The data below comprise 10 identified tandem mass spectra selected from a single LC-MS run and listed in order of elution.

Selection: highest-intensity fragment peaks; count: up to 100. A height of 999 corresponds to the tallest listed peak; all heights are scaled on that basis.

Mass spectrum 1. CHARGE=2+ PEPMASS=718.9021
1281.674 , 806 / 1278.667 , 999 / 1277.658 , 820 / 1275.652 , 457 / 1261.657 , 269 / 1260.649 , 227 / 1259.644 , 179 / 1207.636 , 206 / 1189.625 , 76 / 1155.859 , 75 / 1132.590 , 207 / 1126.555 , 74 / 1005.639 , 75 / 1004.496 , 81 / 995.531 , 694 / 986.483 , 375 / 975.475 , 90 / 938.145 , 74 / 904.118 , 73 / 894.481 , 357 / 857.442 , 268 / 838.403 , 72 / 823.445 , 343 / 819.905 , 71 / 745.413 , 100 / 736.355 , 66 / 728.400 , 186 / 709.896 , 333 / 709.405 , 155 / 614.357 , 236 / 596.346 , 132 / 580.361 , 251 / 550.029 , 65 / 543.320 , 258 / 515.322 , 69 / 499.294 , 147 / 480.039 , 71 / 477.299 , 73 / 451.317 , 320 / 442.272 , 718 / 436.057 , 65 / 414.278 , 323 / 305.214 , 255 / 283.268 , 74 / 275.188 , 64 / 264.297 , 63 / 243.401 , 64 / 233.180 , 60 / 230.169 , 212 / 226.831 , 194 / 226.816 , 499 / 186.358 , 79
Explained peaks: {"451.317": "y1", "580.361": "y2", "709.405": "y3", "823.445": "y4", "894.481": "y5", "995.531": "y6", "442.272": "b1", "543.320": "b2", "614.357": "b3", "728.400": "b4", "857.442": "b5", "986.483": "b6", "596.346": "b3-H2O", "414.278": "a1", "515.322": "a2", "709.896": "parent-H2O++", "305.214": "cleaved tag"}
Peptide: [+304.2071]-HTANEEK[+304.2071] [very strong]
Matched intensity: 44%

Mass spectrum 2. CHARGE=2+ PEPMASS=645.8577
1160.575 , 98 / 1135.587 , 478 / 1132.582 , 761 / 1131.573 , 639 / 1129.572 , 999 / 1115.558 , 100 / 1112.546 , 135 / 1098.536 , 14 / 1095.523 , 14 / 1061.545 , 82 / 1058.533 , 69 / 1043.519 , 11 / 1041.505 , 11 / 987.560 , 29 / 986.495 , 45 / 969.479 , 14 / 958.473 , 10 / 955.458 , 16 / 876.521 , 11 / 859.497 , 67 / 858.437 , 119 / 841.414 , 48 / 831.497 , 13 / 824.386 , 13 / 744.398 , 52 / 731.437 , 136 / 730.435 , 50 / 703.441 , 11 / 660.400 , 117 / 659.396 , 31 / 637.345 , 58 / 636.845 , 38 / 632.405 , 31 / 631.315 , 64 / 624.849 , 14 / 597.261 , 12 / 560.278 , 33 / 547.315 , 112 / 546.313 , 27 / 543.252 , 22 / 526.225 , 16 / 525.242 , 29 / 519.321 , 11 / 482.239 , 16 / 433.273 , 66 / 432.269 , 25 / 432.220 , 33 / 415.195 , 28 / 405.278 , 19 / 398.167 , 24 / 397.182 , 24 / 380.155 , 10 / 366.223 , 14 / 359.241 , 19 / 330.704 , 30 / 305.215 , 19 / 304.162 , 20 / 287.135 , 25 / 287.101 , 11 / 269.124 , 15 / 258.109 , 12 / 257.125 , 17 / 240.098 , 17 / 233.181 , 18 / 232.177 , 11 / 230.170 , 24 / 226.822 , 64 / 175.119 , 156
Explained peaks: {"175.119": "y1", "304.162": "y2", "432.220": "y3", "560.278": "y4", "631.315": "y5", "744.398": "y6", "858.437": "y7", "433.273": "b1", "547.315": "b2", "660.400": "b3", "731.437": "b4", "859.497": "b5", "987.560": "b6", "287.135": "y2-NH3", "415.195": "y3-NH3", "543.252": "y4-NH3", "841.414": "y7-NH3", "405.278": "a1", "519.321": "a2", "632.405": "a3", "703.441": "a4", "831.497": "a5", "637.345": "parent-NH3++", "305.215": "cleaved tag"}
Peptide: [+304.2071]-QNLAQQER [very strong]
Matched intensity: 24%

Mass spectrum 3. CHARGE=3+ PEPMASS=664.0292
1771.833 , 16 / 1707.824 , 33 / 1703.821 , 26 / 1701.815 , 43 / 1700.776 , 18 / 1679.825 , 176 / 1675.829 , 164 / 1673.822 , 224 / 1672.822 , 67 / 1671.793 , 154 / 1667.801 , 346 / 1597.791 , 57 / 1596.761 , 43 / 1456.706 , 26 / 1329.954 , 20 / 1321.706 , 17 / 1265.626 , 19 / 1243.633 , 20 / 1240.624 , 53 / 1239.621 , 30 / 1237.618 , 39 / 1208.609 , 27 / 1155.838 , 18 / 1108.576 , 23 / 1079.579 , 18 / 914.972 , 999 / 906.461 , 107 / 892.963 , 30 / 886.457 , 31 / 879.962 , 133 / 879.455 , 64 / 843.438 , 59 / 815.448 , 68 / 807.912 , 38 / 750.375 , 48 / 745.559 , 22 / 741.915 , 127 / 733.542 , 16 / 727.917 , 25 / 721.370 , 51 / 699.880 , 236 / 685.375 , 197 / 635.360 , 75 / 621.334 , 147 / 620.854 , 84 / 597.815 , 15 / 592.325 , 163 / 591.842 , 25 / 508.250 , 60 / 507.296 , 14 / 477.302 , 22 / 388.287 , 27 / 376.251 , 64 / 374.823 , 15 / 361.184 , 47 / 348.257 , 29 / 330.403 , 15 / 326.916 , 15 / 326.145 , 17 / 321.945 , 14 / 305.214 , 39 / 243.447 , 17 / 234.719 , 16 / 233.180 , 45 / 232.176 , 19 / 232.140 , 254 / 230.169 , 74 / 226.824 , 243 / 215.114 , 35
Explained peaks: {"232.140": "y2", "361.184": "y3", "508.250": "y4", "621.334": "y5", "750.375": "y6", "591.842": "y7++", "635.360": "y8++", "699.880": "y9++", "807.912": "y11++", "376.251": "b1", "477.302": "b2", "592.325": "b3", "721.370": "b4", "620.854": "b6++", "685.375": "b7++", "741.915": "b8++", "815.448": "b9++", "879.962": "b10++", "215.114": "y2-NH3", "1597.791": "y11-NH3", "348.257": "a1", "305.214": "cleaved tag"}
Peptide: [+304.2071]-ATDESK[+304.2071]ELFEGR [very strong]
Matched intensity: 36%

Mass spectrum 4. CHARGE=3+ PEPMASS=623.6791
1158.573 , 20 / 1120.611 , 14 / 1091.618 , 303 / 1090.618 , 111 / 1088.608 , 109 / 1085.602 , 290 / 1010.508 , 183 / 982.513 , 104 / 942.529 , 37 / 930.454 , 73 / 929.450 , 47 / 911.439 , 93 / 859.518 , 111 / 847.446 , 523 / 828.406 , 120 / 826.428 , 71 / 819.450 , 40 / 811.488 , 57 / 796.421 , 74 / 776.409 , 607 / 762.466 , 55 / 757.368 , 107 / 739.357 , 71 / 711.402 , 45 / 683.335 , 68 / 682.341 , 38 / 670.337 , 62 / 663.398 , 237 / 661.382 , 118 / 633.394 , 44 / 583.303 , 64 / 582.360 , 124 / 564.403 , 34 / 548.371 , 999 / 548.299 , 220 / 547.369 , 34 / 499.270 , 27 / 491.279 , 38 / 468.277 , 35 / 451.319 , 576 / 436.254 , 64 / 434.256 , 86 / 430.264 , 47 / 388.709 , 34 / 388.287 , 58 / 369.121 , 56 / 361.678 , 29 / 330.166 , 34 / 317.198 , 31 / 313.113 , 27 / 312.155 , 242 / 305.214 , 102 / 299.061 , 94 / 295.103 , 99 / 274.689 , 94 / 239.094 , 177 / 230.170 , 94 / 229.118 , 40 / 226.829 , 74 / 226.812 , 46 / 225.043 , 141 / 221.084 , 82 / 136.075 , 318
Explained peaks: {"451.319": "y1", "548.371": "y2", "274.689": "y2++", "663.398": "y3", "762.466": "y4", "859.518": "y5", "430.264": "y5++", "434.256": "b1", "491.279": "b2", "548.299": "b3", "661.382": "b4", "776.409": "b5", "847.446": "b6", "1010.508": "b7", "819.450": "a6", "982.513": "a7", "229.118": "ID internal", "312.155": "PVD internal", "136.075": "Y immonium", "305.214": "cleaved tag"}
Peptide: [+304.2071]-EGGIDAYPVDPK[+304.2071] [very strong]
Matched intensity: 59%
Probable second peptide in the scan: [+304.2071]-YDSSATLDEMK[+304.2071]/3 at m/z 623.32, with y2 582.360, b2 583.303, b3 670.337, y3 711.402, b4 757.368, y4 826.428, b5 828.406, b6 929.450

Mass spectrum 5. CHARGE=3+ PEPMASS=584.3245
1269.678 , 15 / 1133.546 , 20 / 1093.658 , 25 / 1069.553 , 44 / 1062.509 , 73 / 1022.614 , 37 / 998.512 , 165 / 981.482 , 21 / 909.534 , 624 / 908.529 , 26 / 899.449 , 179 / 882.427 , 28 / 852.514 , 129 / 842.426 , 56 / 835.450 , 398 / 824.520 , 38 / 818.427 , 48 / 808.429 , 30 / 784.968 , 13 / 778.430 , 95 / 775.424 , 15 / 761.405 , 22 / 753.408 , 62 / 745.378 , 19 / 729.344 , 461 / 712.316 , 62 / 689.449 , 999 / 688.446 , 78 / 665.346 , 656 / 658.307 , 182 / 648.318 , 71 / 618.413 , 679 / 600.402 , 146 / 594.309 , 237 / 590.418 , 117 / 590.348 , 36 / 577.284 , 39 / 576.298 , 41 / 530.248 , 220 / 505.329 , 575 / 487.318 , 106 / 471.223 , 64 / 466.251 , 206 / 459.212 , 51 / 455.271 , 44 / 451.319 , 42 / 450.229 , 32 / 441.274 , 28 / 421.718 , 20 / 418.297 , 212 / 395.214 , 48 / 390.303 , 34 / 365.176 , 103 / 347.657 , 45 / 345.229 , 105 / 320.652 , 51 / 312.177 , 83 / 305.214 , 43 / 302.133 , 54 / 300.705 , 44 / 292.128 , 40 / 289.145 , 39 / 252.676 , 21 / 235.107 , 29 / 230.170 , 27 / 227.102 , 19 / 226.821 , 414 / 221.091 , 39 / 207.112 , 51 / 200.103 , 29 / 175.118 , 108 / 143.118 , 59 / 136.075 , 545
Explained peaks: {"175.118": "y1", "312.177": "y2", "459.212": "y3", "530.248": "y4", "658.307": "y5", "729.344": "y6", "365.176": "y6++", "842.426": "y7", "421.718": "y7++", "899.449": "y8", "450.229": "y8++", "1062.509": "y9", "1133.546": "y10", "418.297": "b1", "505.329": "b2", "618.413": "b3", "689.449": "b4", "852.514": "b5", "909.534": "b6", "1022.614": "b7", "1093.658": "b8", "395.214": "y3-CH4SO", "466.251": "y4-CH4SO", "594.309": "y5-CH4SO", "665.346": "y6-CH4SO", "712.316": "y6-NH3", "778.430": "y7-CH4SO", "835.450": "y8-CH4SO", "882.427": "y8-NH3", "998.512": "y9-CH4SO", "1069.553": "y10-CH4SO", "487.318": "b2-H2O", "600.402": "b3-H2O", "390.303": "a1", "590.418": "a3", "824.520": "a5", "200.103": "AQ internal", "207.112": "AY-CO internal", "221.091": "YG internal", "235.107": "AY internal", "292.128": "AYG internal", "136.075": "Y immonium", "305.214": "cleaved tag"}
Peptide: [+304.2071]-LSIAYGIAQAM[+15.9949]HR [very strong]
Matched intensity: 83%

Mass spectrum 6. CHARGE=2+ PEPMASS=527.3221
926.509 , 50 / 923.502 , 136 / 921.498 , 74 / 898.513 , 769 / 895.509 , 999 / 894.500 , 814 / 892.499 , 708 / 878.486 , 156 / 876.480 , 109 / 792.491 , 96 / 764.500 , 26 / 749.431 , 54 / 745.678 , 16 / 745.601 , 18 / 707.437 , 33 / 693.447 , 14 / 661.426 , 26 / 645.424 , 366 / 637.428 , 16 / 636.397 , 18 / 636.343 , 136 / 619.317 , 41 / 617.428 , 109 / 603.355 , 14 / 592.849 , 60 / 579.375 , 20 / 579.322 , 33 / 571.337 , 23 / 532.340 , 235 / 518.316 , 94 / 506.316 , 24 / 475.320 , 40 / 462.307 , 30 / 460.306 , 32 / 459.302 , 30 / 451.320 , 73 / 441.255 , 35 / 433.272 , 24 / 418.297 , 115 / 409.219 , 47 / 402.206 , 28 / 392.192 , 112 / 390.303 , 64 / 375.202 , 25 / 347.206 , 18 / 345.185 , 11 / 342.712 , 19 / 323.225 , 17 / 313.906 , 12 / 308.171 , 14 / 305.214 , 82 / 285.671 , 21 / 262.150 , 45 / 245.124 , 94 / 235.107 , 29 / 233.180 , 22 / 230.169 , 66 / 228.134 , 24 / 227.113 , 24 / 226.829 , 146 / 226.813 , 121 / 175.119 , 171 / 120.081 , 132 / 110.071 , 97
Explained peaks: {"175.119": "y1", "262.150": "y2", "409.219": "y3", "579.322": "y5", "636.343": "y6", "418.297": "b1", "475.320": "b2", "532.340": "b3", "645.424": "b4", "792.491": "b5", "245.124": "y2-NH3", "392.192": "y3-NH3", "619.317": "y6-NH3", "390.303": "a1", "617.428": "a4", "764.500": "a5", "518.316": "parent-H2O++", "228.134": "GGI internal", "375.202": "GGIF internal", "120.081": "F immonium", "305.214": "cleaved tag"}
Peptide: [+304.2071]-LGGIFSR [very strong]
Matched intensity: 29%

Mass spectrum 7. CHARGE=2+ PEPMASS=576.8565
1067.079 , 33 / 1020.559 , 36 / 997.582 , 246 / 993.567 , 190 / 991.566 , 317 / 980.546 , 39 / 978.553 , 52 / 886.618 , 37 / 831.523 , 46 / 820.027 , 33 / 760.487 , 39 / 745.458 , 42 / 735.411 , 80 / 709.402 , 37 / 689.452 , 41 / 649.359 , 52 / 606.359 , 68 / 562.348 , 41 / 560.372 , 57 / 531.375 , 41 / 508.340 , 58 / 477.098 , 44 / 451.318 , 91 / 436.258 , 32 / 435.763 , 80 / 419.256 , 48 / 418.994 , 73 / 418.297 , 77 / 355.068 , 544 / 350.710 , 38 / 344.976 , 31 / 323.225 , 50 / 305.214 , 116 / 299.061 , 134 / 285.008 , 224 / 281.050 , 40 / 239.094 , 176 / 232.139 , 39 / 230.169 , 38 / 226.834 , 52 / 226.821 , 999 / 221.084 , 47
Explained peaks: {"735.411": "y7", "418.297": "b1", "531.375": "b2", "689.452": "b4", "760.487": "b5", "831.523": "b6", "305.214": "cleaved tag"}
Peptide: [+304.2071]-LLGTAAFR [strong]
Matched intensity: 10%

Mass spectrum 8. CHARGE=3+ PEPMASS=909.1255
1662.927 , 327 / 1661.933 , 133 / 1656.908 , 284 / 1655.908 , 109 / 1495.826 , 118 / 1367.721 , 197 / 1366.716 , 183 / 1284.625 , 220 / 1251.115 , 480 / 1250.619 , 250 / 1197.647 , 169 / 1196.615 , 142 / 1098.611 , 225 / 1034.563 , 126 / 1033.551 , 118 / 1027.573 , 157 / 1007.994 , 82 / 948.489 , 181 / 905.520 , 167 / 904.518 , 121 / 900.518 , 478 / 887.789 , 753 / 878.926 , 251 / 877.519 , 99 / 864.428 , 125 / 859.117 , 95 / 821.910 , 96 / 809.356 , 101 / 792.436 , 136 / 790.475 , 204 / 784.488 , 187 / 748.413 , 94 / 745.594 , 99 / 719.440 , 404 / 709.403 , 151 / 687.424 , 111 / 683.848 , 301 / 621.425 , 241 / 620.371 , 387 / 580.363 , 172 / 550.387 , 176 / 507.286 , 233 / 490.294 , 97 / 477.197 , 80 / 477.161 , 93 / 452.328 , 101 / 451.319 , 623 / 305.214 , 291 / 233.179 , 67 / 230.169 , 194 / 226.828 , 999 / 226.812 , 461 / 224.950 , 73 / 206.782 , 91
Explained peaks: {"451.319": "y1", "580.363": "y2", "709.403": "y3", "490.294": "b2", "948.489": "b6", "683.848": "b9++", "878.926": "b12++", "792.436": "y4-CH4SO", "905.520": "y5-CH4SO", "887.789": "parent-CH4SO+++", "305.214": "cleaved tag"}
Peptide: [+304.2071]-GQETLDRFDFQDLM[+15.9949]EEK[+304.2071] [strong]
Matched intensity: 26%

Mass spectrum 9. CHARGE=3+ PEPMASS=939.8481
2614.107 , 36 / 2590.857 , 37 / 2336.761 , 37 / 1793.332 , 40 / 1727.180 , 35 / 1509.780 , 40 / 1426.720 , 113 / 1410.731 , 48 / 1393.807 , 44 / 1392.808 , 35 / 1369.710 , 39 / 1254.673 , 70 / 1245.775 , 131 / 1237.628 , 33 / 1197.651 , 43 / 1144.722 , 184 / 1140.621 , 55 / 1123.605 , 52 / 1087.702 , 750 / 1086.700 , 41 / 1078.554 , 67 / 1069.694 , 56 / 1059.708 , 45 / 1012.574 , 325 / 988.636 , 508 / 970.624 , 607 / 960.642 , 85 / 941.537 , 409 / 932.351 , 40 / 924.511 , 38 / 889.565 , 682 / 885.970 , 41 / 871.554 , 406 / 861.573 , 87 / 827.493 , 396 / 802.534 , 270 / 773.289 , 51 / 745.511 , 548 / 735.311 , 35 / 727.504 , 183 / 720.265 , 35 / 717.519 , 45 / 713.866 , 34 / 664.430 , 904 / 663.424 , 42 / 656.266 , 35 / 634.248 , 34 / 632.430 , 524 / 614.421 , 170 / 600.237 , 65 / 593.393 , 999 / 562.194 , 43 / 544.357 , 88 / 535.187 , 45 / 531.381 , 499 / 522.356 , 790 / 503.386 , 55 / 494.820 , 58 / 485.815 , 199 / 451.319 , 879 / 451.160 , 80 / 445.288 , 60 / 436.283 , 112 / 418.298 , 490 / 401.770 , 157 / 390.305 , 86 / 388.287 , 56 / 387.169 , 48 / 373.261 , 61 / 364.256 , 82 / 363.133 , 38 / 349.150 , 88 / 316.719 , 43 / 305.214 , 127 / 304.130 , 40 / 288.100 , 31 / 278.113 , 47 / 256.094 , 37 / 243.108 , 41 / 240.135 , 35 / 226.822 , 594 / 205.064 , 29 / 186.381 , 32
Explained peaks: {"451.319": "y1", "522.356": "y2", "593.393": "y3", "664.430": "y4", "827.493": "y5", "941.537": "y6", "1012.574": "y7", "1140.621": "y8", "1197.651": "y9", "1254.673": "y10", "418.298": "b1", "531.381": "b2", "632.430": "b3", "745.511": "b4", "802.534": "b5", "889.565": "b6", "988.636": "b7", "1087.702": "b8", "1144.722": "b9", "1245.775": "b10", "1392.808": "b11", "924.511": "y6-NH3", "1123.605": "y8-NH3", "614.421": "b3-H2O", "727.504": "b4-H2O", "871.554": "b6-H2O", "970.624": "b7-H2O", "1069.694": "b8-H2O", "390.305": "a1", "503.386": "a2", "717.519": "a4", "861.573": "a6", "960.642": "a7", "1059.708": "a8", "205.064": "M[+15.9949]G internal", "243.108": "GGQ internal", "278.113": "NY internal", "349.150": "ANY internal", "363.133": "GTM[+15.9949]G internal", "305.214": "cleaved tag", "1393.807": "b11 M+1"}
Peptide: [+304.2071]-IITIGSVVGTM[+15.9949]GNGGQANYAAAK[+304.2071] [very strong]
Matched intensity: 80%

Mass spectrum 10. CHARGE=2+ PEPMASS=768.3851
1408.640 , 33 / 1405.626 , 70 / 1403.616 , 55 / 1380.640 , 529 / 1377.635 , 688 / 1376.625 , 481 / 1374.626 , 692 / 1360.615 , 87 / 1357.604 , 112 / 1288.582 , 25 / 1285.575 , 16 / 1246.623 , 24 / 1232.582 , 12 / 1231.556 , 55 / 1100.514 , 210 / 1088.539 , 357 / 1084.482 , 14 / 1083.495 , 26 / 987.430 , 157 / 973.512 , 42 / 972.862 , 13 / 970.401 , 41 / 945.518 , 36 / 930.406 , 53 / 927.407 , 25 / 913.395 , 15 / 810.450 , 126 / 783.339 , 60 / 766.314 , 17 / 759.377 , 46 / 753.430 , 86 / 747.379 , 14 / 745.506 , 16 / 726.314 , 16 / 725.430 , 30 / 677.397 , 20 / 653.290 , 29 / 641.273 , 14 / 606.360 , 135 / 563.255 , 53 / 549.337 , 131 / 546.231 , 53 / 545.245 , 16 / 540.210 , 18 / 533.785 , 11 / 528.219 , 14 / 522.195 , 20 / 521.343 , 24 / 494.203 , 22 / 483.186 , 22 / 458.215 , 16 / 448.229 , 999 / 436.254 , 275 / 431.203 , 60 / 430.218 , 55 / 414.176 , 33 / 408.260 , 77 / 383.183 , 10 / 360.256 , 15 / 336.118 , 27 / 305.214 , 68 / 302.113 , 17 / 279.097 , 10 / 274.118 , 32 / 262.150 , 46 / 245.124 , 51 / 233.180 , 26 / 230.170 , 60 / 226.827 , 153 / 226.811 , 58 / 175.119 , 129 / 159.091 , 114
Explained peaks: {"175.119": "y1", "262.150": "y2", "448.229": "y3", "563.255": "y4", "726.314": "y5", "783.339": "y6", "930.406": "y7", "987.430": "y8", "1100.514": "y9", "436.254": "b1", "549.337": "b2", "606.360": "b3", "753.430": "b4", "810.450": "b5", "973.512": "b6", "1088.539": "b7", "245.124": "y2-NH3", "430.218": "y3-H2O", "431.203": "y3-NH3", "545.245": "y4-H2O", "546.231": "y4-NH3", "766.314": "y6-NH3", "970.401": "y8-NH3", "1083.495": "y9-NH3", "408.260": "a1", "521.343": "a2", "725.430": "a4", "945.518": "a6", "759.377": "parent-H2O++", "274.118": "WS internal", "279.097": "YD internal", "302.113": "DW internal", "336.118": "GYD internal", "483.186": "FGYD internal", "522.195": "GYDW internal", "159.091": "W immonium", "305.214": "cleaved tag"}
Peptide: [+304.2071]-MLGFGYDWSR [very strong]
Matched intensity: 52%

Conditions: Enzyme: trypsin. These spectra were measured on Orbitrap Fusion Lumos.